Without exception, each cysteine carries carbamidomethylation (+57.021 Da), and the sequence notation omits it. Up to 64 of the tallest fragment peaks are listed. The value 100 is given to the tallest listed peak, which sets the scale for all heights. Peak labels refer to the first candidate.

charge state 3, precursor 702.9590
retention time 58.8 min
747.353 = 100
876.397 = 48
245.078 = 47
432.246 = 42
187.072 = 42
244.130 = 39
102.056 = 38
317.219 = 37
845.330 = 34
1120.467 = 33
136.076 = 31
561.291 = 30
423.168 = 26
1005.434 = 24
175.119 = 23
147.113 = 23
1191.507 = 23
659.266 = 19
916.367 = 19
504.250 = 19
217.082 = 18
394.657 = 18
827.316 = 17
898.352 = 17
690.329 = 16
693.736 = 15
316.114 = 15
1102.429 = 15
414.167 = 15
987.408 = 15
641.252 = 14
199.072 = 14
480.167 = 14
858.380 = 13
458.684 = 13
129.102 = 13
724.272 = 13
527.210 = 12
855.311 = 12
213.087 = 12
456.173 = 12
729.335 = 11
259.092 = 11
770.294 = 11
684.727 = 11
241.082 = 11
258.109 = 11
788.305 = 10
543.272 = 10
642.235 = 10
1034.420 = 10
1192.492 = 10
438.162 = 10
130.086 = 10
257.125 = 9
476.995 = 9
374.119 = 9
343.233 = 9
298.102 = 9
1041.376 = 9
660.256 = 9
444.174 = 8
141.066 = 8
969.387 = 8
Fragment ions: 147.11 [y1 +K] | 317.22 [y3 +GL] | 432.25 [y4 +N[Deamidated]] | 561.29 [y5 +E] | 690.33 [y6 +E] | 747.35 [y7 +G] | 876.40 [y8 +E] | 1005.43 [y9 +E] | 1120.47 [y10 +D] | 1191.51 [y11 +A] | 257.13 [b3 +QGA] | 659.27 [b7] | 788.31 [b8 +E] | 845.33 [b9 +G] | 916.37 [b10 +A] | 987.41 [b11 +A] | 1102.43 [b12 +D] | 129.10 [y1-H2O] | 130.09 [y1-NH3] | 858.38 [y8-H2O] | 456.17 [b5-NH3] | 527.21 [b6-NH3] | 641.25 [b7-H2O] | 642.24 [b7-NH3] | 770.29 [b8-H2O] | 827.32 [b9-H2O] | 898.35 [b10-H2O] | 969.39 [b11-H2O] | 187.07 [int(AD)] | 199.07 [int(SE-H2O)] | 217.08 [int(SE)] | 241.08 [int(EE-H2O)] | 245.08 [int(DE)] | 258.11 [int(EGA)] | 259.09 [int(EE)] | 298.10 [int(EAD-H2O)] | 316.11 [int(EAD)] | 374.12 [int(DEE)] | 102.06 [immonium E]
Likeliest peptide: QGASEADEGAADEEGEEN[Deamidated]GLK 99%
Mods: deamidation on N18
Theoretical neutral mass: 2105.8509 Da
Mass error: +2.0 ppm
Protein match: Ankyrin repeat and SAM domain-containing protein 4B (ANKS4B, Q8N8V4)
Position in protein: 306-326
Residues whose order the peaks leave open: Q1-A3, S4-D7, G19-L20

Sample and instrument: Sample source (organism): Homo sapiens. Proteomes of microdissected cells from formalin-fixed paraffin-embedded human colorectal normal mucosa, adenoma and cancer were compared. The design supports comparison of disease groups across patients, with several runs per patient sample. Proteolysis was carried out with trypsin. How were the ions fragmented? By HCD.